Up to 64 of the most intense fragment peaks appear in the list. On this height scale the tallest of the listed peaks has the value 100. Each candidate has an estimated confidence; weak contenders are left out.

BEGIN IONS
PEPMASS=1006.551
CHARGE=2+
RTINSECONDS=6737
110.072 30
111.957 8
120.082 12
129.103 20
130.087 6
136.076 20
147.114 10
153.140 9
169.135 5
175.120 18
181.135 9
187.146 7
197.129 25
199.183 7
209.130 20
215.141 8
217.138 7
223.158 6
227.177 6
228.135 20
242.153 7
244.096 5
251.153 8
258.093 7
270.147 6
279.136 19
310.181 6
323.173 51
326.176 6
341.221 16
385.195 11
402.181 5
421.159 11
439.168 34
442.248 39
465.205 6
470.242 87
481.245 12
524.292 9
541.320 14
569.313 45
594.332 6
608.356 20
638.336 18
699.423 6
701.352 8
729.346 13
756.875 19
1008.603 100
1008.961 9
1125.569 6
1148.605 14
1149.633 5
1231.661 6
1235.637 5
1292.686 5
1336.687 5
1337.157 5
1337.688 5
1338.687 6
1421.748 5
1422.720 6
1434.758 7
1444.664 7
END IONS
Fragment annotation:
y1: 147.114
y2: 310.181
y4: 481.245
y5: 594.332
y11: 1235.637
y13: 1421.748
b2: 228.135
b3: 341.221
y1-H2O: 129.103
y1-NH3: 130.087
immonium H: 110.072
immonium Y: 136.076
Hits:
- INLLHSVAQDDVLIGNYK: 90%
Modifications: none; Theoretical neutral mass: 2011.0738 Da; Matched intensity: 17%; Taxon: Candida albicans; Observed mass: 2011.087 Da

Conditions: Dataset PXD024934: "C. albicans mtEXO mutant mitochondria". Source organism: Candida albicans. Proteins were proteolysed with trypsin. Fragmentation: HCD; instrument: LTQ Orbitrap Elite.